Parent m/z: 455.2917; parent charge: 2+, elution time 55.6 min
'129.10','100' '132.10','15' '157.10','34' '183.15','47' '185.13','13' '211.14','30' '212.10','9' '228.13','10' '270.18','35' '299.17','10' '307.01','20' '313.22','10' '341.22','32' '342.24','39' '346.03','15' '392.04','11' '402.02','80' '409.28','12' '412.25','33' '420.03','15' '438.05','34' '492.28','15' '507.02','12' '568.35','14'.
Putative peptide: GVLALNPLL
Est. probability: 98%
PTMs: none; Elemental formula: C43H76N10O11; Monoisotopic mass: 908.5695 Da; Precursor error: -0.7 ppm; Share of listed intensity explained: 67%; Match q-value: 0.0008; Species: Homo sapiens; Precursor neutral mass: 908.569 Da; Order taken from the database: G1-V2, L5-N6, P7-L8
Matched peaks: [(129.10, "a2+"), (183.15, "int(PL-CO)"), (342.24, "y3+"), (270.18, "b3+"), (157.10, "b2+"), (412.25, "int(LALN)"), (341.22, "b4+"), (211.14, "int(PL)"), (132.10, "y1+"), (568.35, "b6+"), (185.13, "int(LA)"), (299.17, "int(ALN)"), (228.13, "int(LN)"), (313.22, "a4+"), (212.10, "int(NP)")]

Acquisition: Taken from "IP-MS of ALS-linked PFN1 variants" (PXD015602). The material is from Homo sapiens. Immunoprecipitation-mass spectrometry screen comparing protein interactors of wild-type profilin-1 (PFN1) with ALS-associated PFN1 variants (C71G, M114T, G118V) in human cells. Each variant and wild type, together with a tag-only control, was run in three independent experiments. Digestion of the proteins employed trypsin. Instrument = Q Exactive; fragmentation = HCD.